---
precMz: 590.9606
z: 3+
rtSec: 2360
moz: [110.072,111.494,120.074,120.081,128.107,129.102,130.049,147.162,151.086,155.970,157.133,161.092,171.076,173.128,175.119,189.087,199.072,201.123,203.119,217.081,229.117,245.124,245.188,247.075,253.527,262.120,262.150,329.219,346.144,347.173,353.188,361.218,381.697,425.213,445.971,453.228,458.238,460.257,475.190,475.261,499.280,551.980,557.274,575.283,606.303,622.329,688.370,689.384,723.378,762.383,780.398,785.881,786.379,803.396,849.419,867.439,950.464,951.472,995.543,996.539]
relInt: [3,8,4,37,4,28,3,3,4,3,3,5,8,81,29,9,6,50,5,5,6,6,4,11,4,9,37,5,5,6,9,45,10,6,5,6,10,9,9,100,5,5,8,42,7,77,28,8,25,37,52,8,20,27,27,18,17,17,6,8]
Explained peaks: y1 (175.119) | y2 (262.150) | y3 (361.218) | y4 (475.261) | y5 (622.329) | y6 (723.378) | y7 (780.398) | y8 (867.439) | b3 (329.219) | b4 (460.257) | b5 (575.283) | b6 (688.370) | b7 (803.396) | y2-NH3 (245.124) | y4-NH3 (458.238) | y6-H2O++ (353.188) | y7-H2O (762.383) | y7-H2O++ (381.697) | y8-H2O (849.419) | y8-H2O++ (425.213) | y9-H2O (950.464) | b5-H2O (557.274) | internal TS-CO (161.092) | internal TS-H2O (171.076) | internal TV-CO (173.128) | internal TS (189.087) | internal DT-H2O (199.072) | internal TV (201.123) | internal DT (217.081) | internal DI (229.117) | internal MD (247.075) | internal FN (262.120) | internal VMD (346.144) | imm. F (120.081) | y9-H2O iso1 (951.472)
Likeliest peptide: KTVMDIDTSGTFNVSR - near certain, 99%
Modifications: none | Chemical formula: C74H123N21O27S | Calculated mass: 1769.8618 Da | Precursor mass error: -1.0 ppm | Backbone bonds with an ion: 13 of 15 | From protein: Peroxisomal 2,4-dienoyl-CoA reductase [(3E)-enoyl-CoA-producing] (DECR2, Q9NUI1) | Residues whose order the peaks leave open: K1-V3

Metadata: Taxonomy: Homo sapiens. Ions fragmented via HCD.